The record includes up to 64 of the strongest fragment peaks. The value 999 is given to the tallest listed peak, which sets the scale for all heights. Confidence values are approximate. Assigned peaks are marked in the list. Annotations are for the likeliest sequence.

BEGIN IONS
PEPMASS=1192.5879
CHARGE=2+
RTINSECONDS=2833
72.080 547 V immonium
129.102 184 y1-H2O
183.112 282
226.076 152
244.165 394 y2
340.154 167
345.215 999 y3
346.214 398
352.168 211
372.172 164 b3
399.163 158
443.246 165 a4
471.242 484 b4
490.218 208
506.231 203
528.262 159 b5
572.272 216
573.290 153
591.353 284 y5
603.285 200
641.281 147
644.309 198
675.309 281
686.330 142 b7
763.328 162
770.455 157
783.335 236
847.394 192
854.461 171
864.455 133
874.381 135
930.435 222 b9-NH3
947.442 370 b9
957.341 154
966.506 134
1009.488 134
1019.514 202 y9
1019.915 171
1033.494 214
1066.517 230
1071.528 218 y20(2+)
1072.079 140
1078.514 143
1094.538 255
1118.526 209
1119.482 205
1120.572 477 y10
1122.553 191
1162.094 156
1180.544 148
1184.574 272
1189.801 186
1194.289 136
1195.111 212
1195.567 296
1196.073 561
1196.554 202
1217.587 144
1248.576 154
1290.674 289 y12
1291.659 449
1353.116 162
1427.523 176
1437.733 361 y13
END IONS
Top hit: IEEVGSANFFGITANNEFVTPK (prob. 99%)
Chemical formula: C108H162N26O35
Monoisotopic mass: 2383.1696 Da
Intensity explained: 37%
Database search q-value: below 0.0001
Precursor neutral mass: 2383.161 Da
Stretches of unproven order: I1-E2, S6-A7, N8-F9, G11-I12, A14-E17, F18-V19, P21-K22

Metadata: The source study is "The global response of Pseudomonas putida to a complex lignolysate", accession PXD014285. Taxon: Pseudomonas putida KT2440. Enzyme: trypsin. Acquisition instrument: 6550 iFunnel Q-TOF LC/MS.